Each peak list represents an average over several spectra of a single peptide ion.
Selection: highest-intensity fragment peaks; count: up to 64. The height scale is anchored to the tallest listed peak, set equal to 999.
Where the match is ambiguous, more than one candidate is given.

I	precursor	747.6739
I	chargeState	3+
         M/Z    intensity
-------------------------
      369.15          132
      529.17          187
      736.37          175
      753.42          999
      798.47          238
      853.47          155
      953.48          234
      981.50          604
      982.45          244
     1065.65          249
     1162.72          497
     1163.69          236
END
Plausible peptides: {"DNDS[Phospho]DGKPGIPAAAVSVYEQK": "possible"}
What each peak is: 753.42 y6+ | 981.50 b10-H3PO4+ | 1162.72 y11+ | 1065.65 y10+ | 982.45 b10-H3PO4+ isotope | 1163.69 y11+ isotope | 529.17 b5-H3PO4+

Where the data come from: The material is from Zea mays. How were the ions fragmented? By HCD. Low-resolution MS/MS; allow 0.5 m/z on fragment masses.